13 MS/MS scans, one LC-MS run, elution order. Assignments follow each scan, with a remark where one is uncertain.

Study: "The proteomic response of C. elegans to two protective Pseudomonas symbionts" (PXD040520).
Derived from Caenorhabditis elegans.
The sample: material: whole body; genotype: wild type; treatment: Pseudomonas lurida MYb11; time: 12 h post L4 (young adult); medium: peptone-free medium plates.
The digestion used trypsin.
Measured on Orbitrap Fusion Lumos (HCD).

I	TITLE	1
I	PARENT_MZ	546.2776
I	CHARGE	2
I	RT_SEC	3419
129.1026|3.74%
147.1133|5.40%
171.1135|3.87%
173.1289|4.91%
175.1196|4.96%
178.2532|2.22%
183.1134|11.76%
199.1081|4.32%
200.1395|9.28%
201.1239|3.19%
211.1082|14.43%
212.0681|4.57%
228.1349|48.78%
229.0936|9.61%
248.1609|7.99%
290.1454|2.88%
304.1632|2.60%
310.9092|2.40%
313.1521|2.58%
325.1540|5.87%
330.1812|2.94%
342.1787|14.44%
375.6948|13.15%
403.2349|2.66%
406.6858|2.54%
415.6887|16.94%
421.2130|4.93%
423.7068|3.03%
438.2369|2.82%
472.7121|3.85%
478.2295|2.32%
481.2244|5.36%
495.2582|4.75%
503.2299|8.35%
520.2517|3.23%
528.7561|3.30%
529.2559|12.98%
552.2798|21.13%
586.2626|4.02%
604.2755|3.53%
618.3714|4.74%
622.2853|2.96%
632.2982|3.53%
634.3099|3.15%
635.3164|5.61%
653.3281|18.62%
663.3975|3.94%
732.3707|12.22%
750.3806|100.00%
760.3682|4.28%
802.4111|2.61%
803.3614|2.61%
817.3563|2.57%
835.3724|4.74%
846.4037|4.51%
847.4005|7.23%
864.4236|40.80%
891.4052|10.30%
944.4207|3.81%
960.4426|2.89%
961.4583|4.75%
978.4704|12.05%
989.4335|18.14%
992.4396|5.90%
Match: LNNPTGGW[Trp->Kynurenin]TK (fairly confident)
Explained intensity: 68% | Source protein: Large ribosomal subunit protein uL30 (rpl-7, O01802) | Observed mass: 1090.541 Da
Peak annotations: y7 750.3806; b2 228.1349; y8 864.4236; y5 552.2798; y6 653.3281; b3 342.1787; b2-NH3 211.1082; y7 2+ 375.6948; y7-H2O 732.3707; y9 978.4704; int. NN 229.0936; a2 200.1395; int. PTGGW[Trp->Kynurenin] 503.2299; y2 248.1609; y8-NH3 847.4005; b3-NH3 325.1540; y6-H2O 635.3164; y1 147.1133; y9-NH3 2+ 481.2244; y4 495.2582; int. PT 199.1081; int. PT-CO 171.1135; y1-H2O 129.1026; int. PTGGW[Trp->Kynurenin]T 604.2755; y8-H2O 2+ 423.7068; y3 438.2369; int. NPT 313.1521; y4-NH3 478.2295

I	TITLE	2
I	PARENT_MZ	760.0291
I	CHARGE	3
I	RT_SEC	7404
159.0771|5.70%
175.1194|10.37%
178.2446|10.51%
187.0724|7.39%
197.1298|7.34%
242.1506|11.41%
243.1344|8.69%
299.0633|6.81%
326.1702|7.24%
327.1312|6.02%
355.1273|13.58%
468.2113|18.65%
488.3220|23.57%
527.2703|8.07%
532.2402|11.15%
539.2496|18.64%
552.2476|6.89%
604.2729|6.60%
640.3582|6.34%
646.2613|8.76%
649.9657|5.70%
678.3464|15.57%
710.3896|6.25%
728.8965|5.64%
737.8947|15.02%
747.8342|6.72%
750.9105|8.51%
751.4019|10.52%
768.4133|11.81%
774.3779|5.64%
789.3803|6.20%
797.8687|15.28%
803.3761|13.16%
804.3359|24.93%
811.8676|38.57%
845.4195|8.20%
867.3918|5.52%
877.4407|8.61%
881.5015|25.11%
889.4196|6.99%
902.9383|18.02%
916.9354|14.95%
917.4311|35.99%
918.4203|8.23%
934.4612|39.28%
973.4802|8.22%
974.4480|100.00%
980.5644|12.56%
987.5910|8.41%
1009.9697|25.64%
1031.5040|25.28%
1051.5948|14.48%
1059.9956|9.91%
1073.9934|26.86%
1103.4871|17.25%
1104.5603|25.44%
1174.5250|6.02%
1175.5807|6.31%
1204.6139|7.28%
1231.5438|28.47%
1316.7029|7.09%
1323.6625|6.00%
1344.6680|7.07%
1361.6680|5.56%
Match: VDRC[Carbamidomethyl]DSALGEAGLGAQPIDAQI plus a sodium ion in place of a proton (+21.982 Da), site not determined (fairly confident)
Source protein: CSD domain-containing protein (cey-2, P91306) | Observed mass: 2277.065 Da
Peak annotations: b9 974.4480; y9 934.4612; b8 917.4311; b12 1231.5438; b21 2+ 1073.9934; b20 2+ 1009.9697; y11 1104.5603; b7 804.3359; y4 468.2113; b10 1103.4871; y6 678.3464; y2-H2O 242.1506; b5 646.2613; y2-NH3 243.1344; y8 877.4407; int. GE 187.0724; y14-NH3 1344.6680; a8 889.4196; b10 2+ 552.2476; y12 1175.5807; y7-NH3 789.3803; b11 1174.5250; int. SA 159.0771; y14 1361.6680

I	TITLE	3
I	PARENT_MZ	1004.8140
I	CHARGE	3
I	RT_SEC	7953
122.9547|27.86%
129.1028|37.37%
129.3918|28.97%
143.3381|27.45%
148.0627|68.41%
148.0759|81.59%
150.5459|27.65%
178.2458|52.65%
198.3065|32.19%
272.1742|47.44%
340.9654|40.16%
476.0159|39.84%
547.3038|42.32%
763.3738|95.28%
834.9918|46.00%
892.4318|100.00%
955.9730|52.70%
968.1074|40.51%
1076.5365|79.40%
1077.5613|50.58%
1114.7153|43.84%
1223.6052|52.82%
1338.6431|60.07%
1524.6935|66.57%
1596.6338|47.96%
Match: KEPEVTYTNLQNAGEDFALETDFQPR (fairly confident)
Explained intensity: 42% | Source protein: LRRCT domain-containing protein (lron-7, A0A4V0IJI7) | Observed mass: 3011.420 Da
Peak annotations: y7 892.4318; y6 763.3738; y9 1076.5365; y13 1524.6935; y11 1338.6431; y10 1223.6052; y2 272.1742; y4 547.3038

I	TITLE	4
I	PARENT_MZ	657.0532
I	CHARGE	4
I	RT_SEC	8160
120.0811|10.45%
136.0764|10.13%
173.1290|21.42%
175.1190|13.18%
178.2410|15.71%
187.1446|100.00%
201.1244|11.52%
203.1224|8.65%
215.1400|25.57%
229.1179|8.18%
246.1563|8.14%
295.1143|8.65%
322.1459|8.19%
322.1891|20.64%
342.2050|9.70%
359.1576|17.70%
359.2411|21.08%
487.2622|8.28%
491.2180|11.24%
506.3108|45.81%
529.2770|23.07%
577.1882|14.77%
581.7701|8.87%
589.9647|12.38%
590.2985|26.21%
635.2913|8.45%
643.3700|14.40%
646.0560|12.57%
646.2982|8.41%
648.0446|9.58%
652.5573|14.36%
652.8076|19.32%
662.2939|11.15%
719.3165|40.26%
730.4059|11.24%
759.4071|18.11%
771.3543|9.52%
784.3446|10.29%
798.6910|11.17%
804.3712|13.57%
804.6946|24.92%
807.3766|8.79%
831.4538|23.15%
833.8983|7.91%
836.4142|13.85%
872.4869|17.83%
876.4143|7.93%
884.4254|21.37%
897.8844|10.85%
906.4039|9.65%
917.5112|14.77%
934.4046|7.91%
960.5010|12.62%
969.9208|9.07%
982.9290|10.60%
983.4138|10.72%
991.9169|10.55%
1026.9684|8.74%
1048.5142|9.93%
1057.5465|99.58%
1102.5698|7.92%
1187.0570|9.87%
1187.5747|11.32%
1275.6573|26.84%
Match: TITEQIQEVENNMPETSHFLAR plus a calcium ion in place of two protons (+37.947 Da), site not determined (fairly confident)
Source protein: Vitellogenin-2 (vit-2, P05690) | Observed mass: 2624.184 Da
Peak annotations: a2 187.1446; y9 1057.5465; y4 506.3108; b2 215.1400; y7 831.4538; y9 2+ 529.2770; y3 359.2411; y5 2+ 322.1891; p-NH3 4+ 652.8076; int. TEQ 359.1576; y5 643.3700; p-H2O 4+ 652.5573; y20 3+ 804.3712; y1 175.1190; y8 960.5010; int. VE-CO 201.1244; y6 730.4059; y15-NH3 2+ 897.8844; immonium F 120.0811; y15 2+ 906.4039; y17 2+ 1026.9684; int. VE 229.1179; y2 246.1563

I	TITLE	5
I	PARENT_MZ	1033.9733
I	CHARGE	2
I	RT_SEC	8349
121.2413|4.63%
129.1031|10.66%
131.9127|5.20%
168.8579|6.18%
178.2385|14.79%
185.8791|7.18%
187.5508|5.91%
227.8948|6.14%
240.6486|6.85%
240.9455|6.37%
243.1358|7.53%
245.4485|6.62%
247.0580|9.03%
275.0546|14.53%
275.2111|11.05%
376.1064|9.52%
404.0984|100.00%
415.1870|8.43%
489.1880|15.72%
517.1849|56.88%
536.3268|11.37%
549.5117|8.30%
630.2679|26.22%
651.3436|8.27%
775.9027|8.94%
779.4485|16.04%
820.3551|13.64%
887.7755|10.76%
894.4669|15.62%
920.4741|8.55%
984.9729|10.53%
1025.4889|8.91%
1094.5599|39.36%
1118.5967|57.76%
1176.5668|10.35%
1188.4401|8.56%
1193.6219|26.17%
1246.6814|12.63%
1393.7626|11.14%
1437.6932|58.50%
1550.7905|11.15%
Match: C[Pyro-carbamidomethyl]MELIDEVAEDKDNFKK (leaning)
Observed mass: 2065.932 Da
Peak annotations: b3 404.0984; y12 1437.6932; b4 517.1849; y9 1094.5599; b5 630.2679; y10 1193.6219; y6 779.4485; a4 489.1880; y7 894.4669; b2 275.0546; y4 536.3268; y13 1550.7905; y2 275.2111; y1-H2O 129.1031; a3 376.1064; a2 247.0580; y13 2+ 775.9027; p-NH3 2+ 1025.4889; int. DEVA 415.1870; y5 651.3436; int. EL 243.1358

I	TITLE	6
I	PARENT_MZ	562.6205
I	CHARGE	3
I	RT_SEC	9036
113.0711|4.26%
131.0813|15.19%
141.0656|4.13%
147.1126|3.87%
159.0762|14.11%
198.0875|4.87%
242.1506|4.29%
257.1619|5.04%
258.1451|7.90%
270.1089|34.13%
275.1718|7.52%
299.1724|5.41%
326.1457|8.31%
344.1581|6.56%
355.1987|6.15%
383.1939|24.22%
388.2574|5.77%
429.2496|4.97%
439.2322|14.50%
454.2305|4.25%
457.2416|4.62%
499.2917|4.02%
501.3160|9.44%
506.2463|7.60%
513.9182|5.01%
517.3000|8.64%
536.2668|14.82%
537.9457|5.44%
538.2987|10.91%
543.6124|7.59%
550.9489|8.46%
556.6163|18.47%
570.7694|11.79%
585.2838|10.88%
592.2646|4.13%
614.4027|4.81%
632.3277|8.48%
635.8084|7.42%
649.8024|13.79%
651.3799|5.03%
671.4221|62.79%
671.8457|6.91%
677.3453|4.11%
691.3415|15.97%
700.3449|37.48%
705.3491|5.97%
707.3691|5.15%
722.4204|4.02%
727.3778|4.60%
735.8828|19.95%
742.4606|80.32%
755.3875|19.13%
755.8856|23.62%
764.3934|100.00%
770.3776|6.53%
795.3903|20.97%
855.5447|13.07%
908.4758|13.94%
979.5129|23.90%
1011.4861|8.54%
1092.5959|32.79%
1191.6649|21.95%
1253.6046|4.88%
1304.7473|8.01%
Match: no peptide assigned
Observed mass: 1684.840 Da

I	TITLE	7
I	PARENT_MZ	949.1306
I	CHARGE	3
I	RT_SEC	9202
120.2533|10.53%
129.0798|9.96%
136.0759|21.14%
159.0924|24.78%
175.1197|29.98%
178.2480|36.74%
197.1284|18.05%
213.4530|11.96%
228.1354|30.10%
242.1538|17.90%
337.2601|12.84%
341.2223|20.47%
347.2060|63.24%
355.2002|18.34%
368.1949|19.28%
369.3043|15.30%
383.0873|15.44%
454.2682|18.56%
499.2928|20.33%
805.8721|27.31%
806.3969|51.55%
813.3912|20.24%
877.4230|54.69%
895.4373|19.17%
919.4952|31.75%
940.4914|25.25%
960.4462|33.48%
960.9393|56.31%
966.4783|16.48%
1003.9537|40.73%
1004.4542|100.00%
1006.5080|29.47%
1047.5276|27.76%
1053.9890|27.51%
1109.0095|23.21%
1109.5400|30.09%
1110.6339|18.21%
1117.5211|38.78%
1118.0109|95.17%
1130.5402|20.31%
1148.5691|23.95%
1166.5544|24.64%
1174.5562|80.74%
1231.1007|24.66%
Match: LNASLIQVSPPDAFGFC[Carbamidomethyl]SLGTSVDTAR and a sodium ion in place of a proton (+21.982 Da), position not fixed by the fragments (tentative)
Observed mass: 2844.370 Da
Peak annotations: y3 347.2060; y18 2+ 13C 960.9393; y8 806.3969; y19 2+ 1003.9537; y21 2+ 1117.5211; y18 2+ 960.4462; y9 919.4952; b2 228.1354; y1 175.1197; y10 1006.5080; y11 1166.5544; y21-NH3 2+ 1109.0095; int. IQV 341.2223; b5 499.2928; b4-H2O 368.1949

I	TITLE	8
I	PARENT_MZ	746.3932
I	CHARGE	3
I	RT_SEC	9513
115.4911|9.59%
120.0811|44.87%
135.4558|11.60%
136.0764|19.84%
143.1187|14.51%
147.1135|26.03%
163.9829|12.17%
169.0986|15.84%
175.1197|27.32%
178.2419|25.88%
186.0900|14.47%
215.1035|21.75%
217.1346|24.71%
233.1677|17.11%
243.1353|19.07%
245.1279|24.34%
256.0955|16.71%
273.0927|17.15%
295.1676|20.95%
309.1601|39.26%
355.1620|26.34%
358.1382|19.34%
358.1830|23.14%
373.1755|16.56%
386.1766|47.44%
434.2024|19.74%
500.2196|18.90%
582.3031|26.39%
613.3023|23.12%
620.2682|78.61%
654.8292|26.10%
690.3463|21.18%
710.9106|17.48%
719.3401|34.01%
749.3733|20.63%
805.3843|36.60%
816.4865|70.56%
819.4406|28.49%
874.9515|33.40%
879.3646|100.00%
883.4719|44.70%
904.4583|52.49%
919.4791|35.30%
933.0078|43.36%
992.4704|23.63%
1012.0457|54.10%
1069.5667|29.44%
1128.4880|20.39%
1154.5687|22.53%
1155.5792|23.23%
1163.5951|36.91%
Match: VDSAVQSALEGQTLASLLEGVK and a sodium ion in place of a proton (+21.982 Da), position not fixed by the fragments (tentative)
Observed mass: 2236.158 Da
Peak annotations: y8 816.4865; y20 2+ 1012.0457; y17 2+ 883.4719; y18 2+ 933.0078; y17-NH3 2+ 874.9515; y21 2+ 1069.5667; y16 2+ 819.4406; b4-H2O 355.1620; y1 147.1135; b2 215.1035; b4 373.1755

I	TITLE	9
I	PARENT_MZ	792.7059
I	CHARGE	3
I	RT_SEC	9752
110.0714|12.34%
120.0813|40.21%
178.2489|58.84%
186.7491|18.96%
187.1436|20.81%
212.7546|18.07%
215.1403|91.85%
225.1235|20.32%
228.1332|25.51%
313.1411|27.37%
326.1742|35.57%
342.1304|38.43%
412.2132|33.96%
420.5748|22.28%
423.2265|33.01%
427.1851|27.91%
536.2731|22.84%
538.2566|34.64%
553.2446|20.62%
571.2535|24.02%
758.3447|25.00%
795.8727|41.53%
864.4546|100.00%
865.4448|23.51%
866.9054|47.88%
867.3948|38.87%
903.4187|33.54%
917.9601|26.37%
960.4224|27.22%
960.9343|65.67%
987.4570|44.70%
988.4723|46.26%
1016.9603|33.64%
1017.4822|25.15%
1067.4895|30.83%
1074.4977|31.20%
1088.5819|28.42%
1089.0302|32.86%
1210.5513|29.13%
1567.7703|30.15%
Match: ELTLDTNPFEC[Carbamidomethyl]GIGGLVDFEK plus a sodium ion in place of a proton (+21.982 Da), site not determined (tentative)
Observed mass: 2375.096 Da
Peak annotations: y8 864.4546; a2 215.1403; immonium F 120.0813; b3-H2O 326.1742; y4 538.2566; y18 2+ 1016.9603; y3 423.2265; y19 2+ 1067.4895; y14 1567.7703; y17 2+ 960.4224; b2-H2O 225.1235

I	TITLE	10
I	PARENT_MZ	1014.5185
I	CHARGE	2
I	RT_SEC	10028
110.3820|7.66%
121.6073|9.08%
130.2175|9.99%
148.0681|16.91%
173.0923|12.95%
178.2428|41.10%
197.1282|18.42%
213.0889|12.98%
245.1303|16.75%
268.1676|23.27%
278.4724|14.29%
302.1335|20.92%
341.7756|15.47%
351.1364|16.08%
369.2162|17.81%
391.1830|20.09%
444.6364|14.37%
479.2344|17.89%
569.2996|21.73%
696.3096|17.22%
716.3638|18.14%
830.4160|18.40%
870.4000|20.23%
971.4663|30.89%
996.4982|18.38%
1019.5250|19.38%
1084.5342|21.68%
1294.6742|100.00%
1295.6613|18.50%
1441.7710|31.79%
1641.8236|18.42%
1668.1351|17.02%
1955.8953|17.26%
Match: ATITAEFPILTGFFQN[Deamidated]EK (leaning)
Observed mass: 2027.022 Da
Peak annotations: y11 1294.6742; b3-H2O 268.1676; b6-H2O 569.2996; y9 1084.5342; int. TAE 302.1335; y7 870.4000; y3 391.1830; y14 1641.8236; b7-H2O 716.3638; b4-H2O 369.2162; int. FP 245.1303; b2 173.0923

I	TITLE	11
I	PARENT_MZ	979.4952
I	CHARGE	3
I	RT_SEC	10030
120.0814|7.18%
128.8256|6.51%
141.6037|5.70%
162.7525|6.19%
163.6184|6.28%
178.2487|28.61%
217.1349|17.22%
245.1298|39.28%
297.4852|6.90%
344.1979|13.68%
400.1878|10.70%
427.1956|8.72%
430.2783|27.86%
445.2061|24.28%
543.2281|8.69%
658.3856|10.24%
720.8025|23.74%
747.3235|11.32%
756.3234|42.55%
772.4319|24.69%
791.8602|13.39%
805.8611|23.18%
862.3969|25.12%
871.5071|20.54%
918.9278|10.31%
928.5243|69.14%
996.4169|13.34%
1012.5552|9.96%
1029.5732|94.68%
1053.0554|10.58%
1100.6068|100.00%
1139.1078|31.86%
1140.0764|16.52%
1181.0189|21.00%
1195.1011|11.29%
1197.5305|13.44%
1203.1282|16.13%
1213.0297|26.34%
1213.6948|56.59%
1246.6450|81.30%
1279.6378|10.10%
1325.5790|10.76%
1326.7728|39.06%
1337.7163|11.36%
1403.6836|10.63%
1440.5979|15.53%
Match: SGSNVSQGDITIQDAVLLATGVNIDVVGR, carrying a potassium ion in place of a proton (+37.956 Da) at an undetermined site (fairly confident)
Source protein: Uterine Lumin Expressed/locailized (ule-5, Q9XWT3) | Observed mass: 2935.464 Da
Peak annotations: y11 1100.6068; y10 1029.5732; y24 2+ 1246.6450; y9 928.5243; y12 1213.6948; y13 1326.7728; y22 2+ 1139.1078; y4 430.2783; y7 772.4319; b5 445.2061; y8 871.5071; y23 2+ 1203.1282; b14 1440.5979; b12 1197.5305; b13 1325.5790; y6 658.3856; y10-NH3 1012.5552; b5-H2O 427.1956

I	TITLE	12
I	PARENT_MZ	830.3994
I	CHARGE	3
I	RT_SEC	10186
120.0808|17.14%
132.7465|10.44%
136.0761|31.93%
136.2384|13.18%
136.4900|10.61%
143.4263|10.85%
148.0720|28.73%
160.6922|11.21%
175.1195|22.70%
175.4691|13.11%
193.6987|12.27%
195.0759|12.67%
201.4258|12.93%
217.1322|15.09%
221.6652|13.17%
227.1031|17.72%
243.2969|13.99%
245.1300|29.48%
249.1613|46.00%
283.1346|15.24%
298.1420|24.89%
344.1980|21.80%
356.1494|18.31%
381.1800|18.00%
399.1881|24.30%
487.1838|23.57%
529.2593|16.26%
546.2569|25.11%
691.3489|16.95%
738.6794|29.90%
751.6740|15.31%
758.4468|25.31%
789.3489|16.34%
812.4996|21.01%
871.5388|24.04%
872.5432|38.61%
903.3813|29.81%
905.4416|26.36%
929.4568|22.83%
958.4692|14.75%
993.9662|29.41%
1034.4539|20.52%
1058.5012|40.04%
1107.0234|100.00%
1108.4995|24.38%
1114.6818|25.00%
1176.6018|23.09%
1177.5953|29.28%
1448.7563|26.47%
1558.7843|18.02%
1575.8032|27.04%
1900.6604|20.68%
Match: IYPEEMIQTGISAIDVMNSIAR, carrying a potassium ion in place of a proton (+37.956 Da) at an undetermined site (tentative)
Observed mass: 2488.176 Da
Peak annotations: y20 2+ 1107.0234; a2 249.1613; y19 2+ 1058.5012; immonium Y 136.0761; y18 2+ 993.9662; y11 13C 1177.5953; y15 1575.8032; y8 905.4416; y11 1176.6018; y1 175.1195; y15-NH3 1558.7843; y6 691.3489

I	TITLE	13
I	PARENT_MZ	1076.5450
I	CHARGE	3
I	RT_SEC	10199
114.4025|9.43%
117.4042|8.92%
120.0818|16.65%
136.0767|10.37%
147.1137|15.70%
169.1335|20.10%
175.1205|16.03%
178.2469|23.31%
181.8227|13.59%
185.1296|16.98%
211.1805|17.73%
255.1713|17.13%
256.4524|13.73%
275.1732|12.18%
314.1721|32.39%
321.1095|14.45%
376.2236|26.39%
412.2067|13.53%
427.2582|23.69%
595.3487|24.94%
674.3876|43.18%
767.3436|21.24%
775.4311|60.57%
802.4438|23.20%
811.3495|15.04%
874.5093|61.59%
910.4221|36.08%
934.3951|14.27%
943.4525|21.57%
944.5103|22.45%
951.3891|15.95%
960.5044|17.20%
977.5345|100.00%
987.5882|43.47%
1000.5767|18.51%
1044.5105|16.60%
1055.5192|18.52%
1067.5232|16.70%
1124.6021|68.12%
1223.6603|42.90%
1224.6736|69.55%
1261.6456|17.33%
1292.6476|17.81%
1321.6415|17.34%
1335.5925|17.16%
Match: LAELLDFPVDEM[Oxidation]ESFVC[Carbamidomethyl]NLIVTGQITGAK isolated at M+2 (fairly confident) or LAELLDFP[Oxidation]VDEMESFVC[Carbamidomethyl]NLIVTGQITGAK isolated at M+2 (doubtful)
Localization is not certain.
Explained intensity: 32% | Source protein: PCI domain-containing protein (rpn-5, Q19324) | Observed mass: 3226.613 Da (M+2 peak)
Peak annotations (best match): y9 874.5093; y8 775.4311; y10 987.5882; y7 674.3876; b3 314.1721; y4 376.2236; b4 427.2582; b7 802.4438; b2 185.1296; immonium F 120.0818; y1 147.1137; y3 275.1732